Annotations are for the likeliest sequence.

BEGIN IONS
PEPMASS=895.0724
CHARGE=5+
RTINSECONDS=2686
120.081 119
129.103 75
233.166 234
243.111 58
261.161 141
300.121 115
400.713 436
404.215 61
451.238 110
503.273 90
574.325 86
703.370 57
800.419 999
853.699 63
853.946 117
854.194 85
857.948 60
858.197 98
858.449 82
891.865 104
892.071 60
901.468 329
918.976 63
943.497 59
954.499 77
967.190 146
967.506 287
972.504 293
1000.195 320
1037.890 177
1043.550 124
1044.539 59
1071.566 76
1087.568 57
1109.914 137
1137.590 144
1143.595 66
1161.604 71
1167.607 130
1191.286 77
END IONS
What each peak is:
404.215	y3
574.325	y5
703.370	y6
800.419	y7
400.713	y7^2
901.468	y8
451.238	y8^2
972.504	y9
1043.550	y10
261.161	b2
503.273	b4
943.497	b24^3
967.190	b25^3
1000.195	b26^3
1037.890	b27^3
1071.566	b28^3
1109.914	b29^3
1143.595	b30^3
129.103	y1-18
954.499	y9-18
233.166	a2
243.111	internal NQ
120.081	imm. F
Assignment: LFNQYSVTIHKLVEQEKDAREALDAVLTDTAATPEAVEQK, probability 90%
PTMs: none | Molecular formula: C196H316N52O67 | Calculated mass: 4470.2918 Da | Precursor error: +7.5 ppm | Share of listed intensity explained: 72% | Backbone bonds with an ion: 15 of 39 | Species: Nitratidesulfovibrio vulgaris | Measured neutral mass: 4470.326 Da

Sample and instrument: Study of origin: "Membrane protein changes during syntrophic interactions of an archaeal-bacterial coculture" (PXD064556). The study's record names Nitratidesulfovibrio vulgaris str. Hildenborough and Methanococcus maripaludis S2. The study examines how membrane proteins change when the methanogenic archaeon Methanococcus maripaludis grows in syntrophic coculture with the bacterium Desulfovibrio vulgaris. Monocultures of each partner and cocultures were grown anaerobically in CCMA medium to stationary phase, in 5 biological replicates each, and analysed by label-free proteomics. Sample details: material: whole cells; medium: CCMA medium, anaerobic, 37 °C; time: stationary phase. Enzyme used for proteolysis: trypsin. Data were collected with HCD fragmentation on Orbitrap Exploris 480.